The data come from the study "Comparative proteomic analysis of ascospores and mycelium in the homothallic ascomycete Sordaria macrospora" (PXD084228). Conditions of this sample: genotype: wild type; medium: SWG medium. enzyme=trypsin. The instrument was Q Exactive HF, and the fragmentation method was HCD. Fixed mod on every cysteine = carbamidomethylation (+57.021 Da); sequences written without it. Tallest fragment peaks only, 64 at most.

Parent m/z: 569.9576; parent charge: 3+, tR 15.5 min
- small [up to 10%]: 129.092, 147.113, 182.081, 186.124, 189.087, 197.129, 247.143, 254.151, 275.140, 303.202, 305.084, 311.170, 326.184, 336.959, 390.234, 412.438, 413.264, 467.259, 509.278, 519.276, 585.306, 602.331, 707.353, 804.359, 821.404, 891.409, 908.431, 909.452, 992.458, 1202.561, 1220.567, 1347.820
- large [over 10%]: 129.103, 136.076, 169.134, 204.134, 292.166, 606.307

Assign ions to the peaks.
129.103 y1-H2O+
136.076 immonium Y
147.113 y1+
169.134 int(PV-CO)
186.124 y2-H2O+
189.087 int(TS)
197.129 int(PV)
204.134 y2+
254.151 int(PVG)
275.140 b2-NH3+
292.166 b2+
303.202 y3+
311.170 int(PVGG)
390.234 y4+
519.276 y5+
585.306 b6-NH3+
602.331 b6+
606.307 y6+
707.353 y7+
821.404 y8+
891.409 y9-NH3+
908.431 y9+
992.458 y10-NH3+
1202.561 y13-H2O+
1220.567 y13+

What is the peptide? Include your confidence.
YKPVGGPTSNTSESVGK (confidence 99%)

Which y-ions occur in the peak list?
y1, y2, y3, y4, y5, y6, y7, y8, y9 and y13.